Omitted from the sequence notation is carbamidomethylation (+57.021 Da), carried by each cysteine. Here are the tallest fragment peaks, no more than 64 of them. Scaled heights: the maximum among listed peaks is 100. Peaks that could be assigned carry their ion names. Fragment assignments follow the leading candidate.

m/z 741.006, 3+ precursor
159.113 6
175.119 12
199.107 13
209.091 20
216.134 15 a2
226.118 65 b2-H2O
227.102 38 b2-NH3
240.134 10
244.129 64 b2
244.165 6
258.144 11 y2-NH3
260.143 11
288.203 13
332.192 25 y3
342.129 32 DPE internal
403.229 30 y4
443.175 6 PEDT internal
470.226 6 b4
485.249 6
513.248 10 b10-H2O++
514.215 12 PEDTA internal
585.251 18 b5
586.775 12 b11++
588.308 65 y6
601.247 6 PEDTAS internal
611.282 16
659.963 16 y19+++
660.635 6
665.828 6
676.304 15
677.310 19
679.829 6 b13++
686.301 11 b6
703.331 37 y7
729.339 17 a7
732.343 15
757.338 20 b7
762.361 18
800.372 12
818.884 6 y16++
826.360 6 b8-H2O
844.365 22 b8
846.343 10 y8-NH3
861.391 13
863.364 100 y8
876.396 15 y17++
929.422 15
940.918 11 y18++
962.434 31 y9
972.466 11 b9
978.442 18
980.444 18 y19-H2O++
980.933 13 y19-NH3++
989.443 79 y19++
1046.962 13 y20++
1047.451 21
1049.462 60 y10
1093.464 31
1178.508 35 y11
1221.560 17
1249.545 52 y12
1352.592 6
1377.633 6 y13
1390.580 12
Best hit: KDPEDTASKAESVCDGQAGQK, probability 99%
PTMs: only the fixed ones | Molecular formula: C88H145N27O38S | Monoisotopic mass: 2219.9965 Da | Matched intensity: 75% | Cleavages seen: 17 of 20

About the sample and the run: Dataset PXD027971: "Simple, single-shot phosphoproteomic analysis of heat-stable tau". The study covers Macaca mulatta and Rattus norvegicus. Protein cleavage by trypsin. Which instrument? Q Exactive.